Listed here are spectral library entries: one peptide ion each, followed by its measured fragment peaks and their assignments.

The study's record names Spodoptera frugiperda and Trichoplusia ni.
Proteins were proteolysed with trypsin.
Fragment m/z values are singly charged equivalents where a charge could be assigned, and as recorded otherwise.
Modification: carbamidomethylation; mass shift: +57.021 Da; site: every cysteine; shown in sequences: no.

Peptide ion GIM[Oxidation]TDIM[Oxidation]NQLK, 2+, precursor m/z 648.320
{143.118, 100} (a2) / {171.113, 51} (b2) / {147.113, 24} (y1) / {914.495, 23} (y8-64)
{877.444, 22} (y7) / {978.494, 21} (y8) / {762.417, 19} (y6) / {813.448, 19} (y7-64)
{502.298, 18} (y4) / {698.418, 18} (y6-64) / {249.090, 17} (internal-M[Oxidation]T) / {129.102, 17} (y1-18)
{318.148, 16} (b3) / {1061.529, 16} (y9-64) / {585.336, 15} (y5-64) / {1043.517, 15}
{279.135, 14} / {130.086, 14} (y1-17) / {260.197, 13} (y2) / {700.364, 10}
{199.181, 10} / {364.117, 9} (internal-M[Oxidation]TD) / {221.095, 9} (internal-M[Oxidation]T-28) / {960.480, 9} (y8-18)
{997.531, 9} / {136.076, 9} / {390.143, 8} (internal-M[Oxidation]NQ) / {1107.514, 7} (y9-18)
{157.097, 7} / {371.228, 7} (y3-17) / {254.150, 6} (b3-64) / {214.119, 6}
{988.477, 6} / {231.080, 6} (internal-M[Oxidation]T-18) / {110.072, 6} / {155.082, 6}
{243.109, 6} (internal-NQ) / {388.255, 5} (y3) / {120.081, 5} / {175.119, 5}
{924.479, 5} / {289.122, 5} / {185.092, 5} / {503.224, 5}
{310.174, 5} / {485.272, 5} (y4-17) / {180.102, 5} / {133.086, 4}
{164.071, 4} / {979.517, 4} / {477.200, 4} (internal-IM[Oxidation]TD) / {261.127, 4} (internal-IM[Oxidation])
{186.123, 4} / {346.106, 4} (internal-M[Oxidation]TD-18) / {129.066, 4} / {926.536, 4}
{268.164, 4} / {1125.531, 4} (y9) / {203.085, 3} / {250.154, 3}
{341.218, 3} / {351.203, 3} / {369.214, 3} / {112.076, 3}
Chance of being right: 99%

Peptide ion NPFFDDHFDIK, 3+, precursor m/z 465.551
{120.081, 100} (imm. F) / {183.055, 66} / {147.113, 55} (y1) / {129.102, 53} (y1-18)
{255.113, 47} / {732.440, 46} / {260.197, 46} (y2) / {110.072, 37} (imm. H)
{172.087, 36} / {130.086, 31} (y1-17) / {145.076, 25} / {227.118, 25}
{777.283, 21} / {272.172, 20} / {175.119, 17} / {515.189, 15} (internal-FDDH)
{1101.394, 14} / {267.149, 13} / {217.134, 13} / {325.119, 12}
{522.297, 11} (y4) / {630.216, 11} / {136.076, 10} / {400.161, 9} (internal-DHF)
{1036.474, 9} (y8) / {154.123, 8} / {200.082, 8} / {253.093, 7}
{244.190, 7} / {787.446, 7} / {815.475, 7} / {283.108, 7}
{889.401, 6} (y7) / {199.181, 6} / {839.304, 6} / {245.128, 6}
{774.379, 5} (y6) / {166.061, 5} / {811.306, 5} / {635.387, 5}
{195.076, 5} (b2-17) / {599.366, 5} / {702.240, 5} / {173.128, 5}
{242.186, 5} (y2-18) / {143.118, 5} / {211.145, 5} / {744.443, 4}
{233.165, 4} / {225.099, 4} / {671.351, 4} / {368.121, 4} (internal-DDH)
{183.149, 4} / {704.355, 4} / {662.258, 4} / {235.109, 3}
{759.278, 3} / {487.195, 3} / {204.134, 3} / {184.108, 3} (a2)
{453.210, 3} / {157.134, 3} / {392.189, 3} / {213.087, 3}
Chance of being right: 99%

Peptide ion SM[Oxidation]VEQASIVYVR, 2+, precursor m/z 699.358
{235.075, 100} (b2) / {233.165, 76} / {120.081, 72} / {158.093, 61} (y1-17)
{154.050, 61} / {261.160, 57} / {1064.574, 52} (y9) / {1163.642, 50} (y10)
{935.531, 47} (y8) / {186.087, 43} / {875.355, 42} / {807.472, 41} (y7)
{299.171, 36} / {736.435, 32} (y6) / {175.119, 30} (y1) / {334.143, 25} (b3)
{136.039, 25} / {1071.479, 24} / {180.102, 23} / {200.038, 22}
{1023.391, 20} / {147.113, 20} / {129.102, 20} / {959.394, 19}
{437.251, 18} (y3) / {141.066, 17} / {171.077, 17} (b2-64) / {218.048, 16}
{536.318, 16} (y4) / {282.143, 16} / {903.388, 15} / {408.189, 15}
{136.076, 14} (imm. Y) / {294.147, 14} / {344.193, 13} / {240.134, 13}
{130.087, 12} / {958.391, 11} / {319.198, 11} / {143.082, 11}
{1032.434, 11} / {270.146, 10} (b3-64) / {1046.560, 10} (y9-18) / {215.139, 10}
{491.263, 10} / {918.508, 9} (y8-17) / {113.071, 9} / {968.382, 9}
{1015.415, 8} / {218.150, 8} / {243.134, 8} / {653.295, 8}
{110.072, 8} / {327.166, 7} / {1136.477, 7} / {157.134, 7}
{649.404, 7} (y5) / {201.123, 7} / {229.118, 7} / {788.326, 6}
{815.354, 6} / {133.043, 6} / {640.200, 6} / {463.186, 6} (b4)
Chance of being right: 99%

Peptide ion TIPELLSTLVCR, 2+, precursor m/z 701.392
{227.103, 100} (internal-PE) / {735.381, 89} (y6) / {1187.645, 78} (y10) / {187.144, 78} (a2)
{961.549, 70} (y8) / {340.187, 68} (internal-IPE) / {848.465, 64} (y7) / {199.108, 45} (internal-PE-28)
{1090.593, 30} (y9) / {648.349, 23} (y5) / {215.139, 13} (b2) / {547.302, 12} (y4)
{175.119, 11} (y1) / {434.218, 11} (y3) / {453.271, 9} (internal-IPEL) / {425.276, 9}
{335.149, 8} (y2) / {1169.631, 7} (y10-18) / {318.123, 7} (y2-17) / {1072.582, 4} (y9-18)
{699.360, 3} / {830.449, 3} (y7-18) / {199.180, 3} (internal-LL-28) / {943.534, 3} (y8-18)
{243.134, 3} (internal-EL) / {417.192, 3} (y3-17) / {536.307, 3} (b5-18) / {312.191, 2} (b3)
{143.118, 2} / {120.081, 2} / {423.225, 2} (b4-18) / {142.123, 2}
{717.371, 2} (y6-18) / {1151.626, 2} / {284.160, 2} (internal-LST-18) / {263.139, 2}
{259.074, 2} / {540.304, 2} (internal-PELLS) / {136.076, 2} / {227.175, 2} (internal-LL)
{623.342, 2} / {427.218, 2} / {605.328, 2} / {718.359, 1} (y6-17)
{302.171, 1} (internal-LST) / {397.247, 1} / {322.176, 1} (internal-IPE-18) / {147.113, 1}
{211.144, 1} (internal-IP) / {129.103, 1} / {673.447, 1} / {244.130, 1}
{201.124, 1} (internal-LS) / {314.135, 1} / {158.092, 1} (y1-17)
Chance of being right: 99%

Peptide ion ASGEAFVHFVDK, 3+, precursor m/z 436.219
{120.081, 100} (imm. F) / {760.419, 44} / {659.372, 44} / {129.102, 35} (y1-18)
{147.113, 35} (y1) / {187.144, 34} / {645.335, 30} (y5) / {159.076, 25} (b2)
{130.086, 24} (y1-17) / {110.072, 23} (imm. H) / {131.082, 22} (a2) / {187.071, 21}
{503.262, 21} / {142.123, 20} / {233.165, 20} / {175.119, 20}
{301.114, 19} / {384.205, 19} (internal-FVH) / {723.488, 18} / {260.197, 18}
{508.277, 15} (y4) / {262.140, 15} (y2) / {215.139, 15} / {258.108, 14} (internal-GEA)
{226.119, 13} / {376.198, 13} / {141.066, 12} (b2-18) / {152.107, 11}
{285.134, 11} / {400.182, 11} / {744.400, 10} (y6) / {197.128, 10}
{402.162, 10} / {1076.691, 9} / {417.246, 9} / {145.061, 9}
{359.265, 8} / {499.229, 8} (internal-HFVD) / {274.103, 8} (internal-SGE) / {383.154, 8}
{261.157, 8} / {169.133, 8} / {113.071, 7} / {267.149, 7}
{477.211, 7} / {366.193, 7} / {125.108, 7} / {191.118, 7}
{891.470, 7} (y7) / {364.235, 7} / {237.135, 6} / {770.402, 6}
{596.297, 6} / {501.234, 6} / {288.134, 6} / {172.072, 5}
{516.315, 5} / {962.506, 5} (y8) / {115.087, 5} / {219.149, 5}
{214.155, 5} / {157.134, 5} / {136.076, 5} / {284.087, 5}
Chance of being right: 99%